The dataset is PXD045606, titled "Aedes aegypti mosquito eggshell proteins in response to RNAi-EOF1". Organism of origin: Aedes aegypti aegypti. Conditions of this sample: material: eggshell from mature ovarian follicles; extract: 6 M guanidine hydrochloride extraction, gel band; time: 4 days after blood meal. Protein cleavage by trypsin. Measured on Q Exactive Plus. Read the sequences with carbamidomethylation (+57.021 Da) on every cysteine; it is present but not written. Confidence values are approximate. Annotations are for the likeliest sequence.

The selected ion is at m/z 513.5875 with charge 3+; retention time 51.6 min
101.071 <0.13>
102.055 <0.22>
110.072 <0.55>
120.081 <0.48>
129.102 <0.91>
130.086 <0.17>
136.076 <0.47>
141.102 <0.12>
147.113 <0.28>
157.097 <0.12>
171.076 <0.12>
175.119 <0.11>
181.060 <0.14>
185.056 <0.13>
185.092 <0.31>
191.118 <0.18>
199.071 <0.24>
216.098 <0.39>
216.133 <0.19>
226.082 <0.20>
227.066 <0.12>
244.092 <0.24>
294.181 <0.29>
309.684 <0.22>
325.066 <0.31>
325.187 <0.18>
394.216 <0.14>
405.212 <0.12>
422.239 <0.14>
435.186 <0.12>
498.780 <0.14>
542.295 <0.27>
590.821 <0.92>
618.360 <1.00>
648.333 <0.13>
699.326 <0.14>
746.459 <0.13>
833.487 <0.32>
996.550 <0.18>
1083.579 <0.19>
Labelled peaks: y(1) +K at 147.113 | y(2) +F at 294.181 | y(3) +Q at 422.239 | y(5) +PV at 618.360 | y(5) 2+ at 309.684 | y(6) +K at 746.459 | y(7) +S at 833.487 | y(8) +Y at 996.550 | y(8) 2+ at 498.780 | y(9) +S at 1083.579 | y(9) 2+ at 542.295 | y(10) 2+ +P at 590.821 | y(10) 3+ at 394.216 | y(11) 2+ +D at 648.333 | b(2) +NE at 244.092 | y(1)-H2O at 129.102 | y(1)-NH3 at 130.086 | y(3)-NH3 at 405.212 | b(2)-H2O at 226.082 | b(2)-NH3 at 227.066 | a(2) at 216.098 | int PS-CO at 157.097 | int PS at 185.092 | int SK at 216.133 | int PVQ at 325.187 | int PSYS at 435.186 | imm Q at 101.071 | imm E at 102.055 | imm F at 120.081 | imm Y at 136.076
Hits:
  NEDPSYSKPVQFK [0.99]
PTMs: none
Formula: C69H103N17O23
Bond coverage: 10 of 12
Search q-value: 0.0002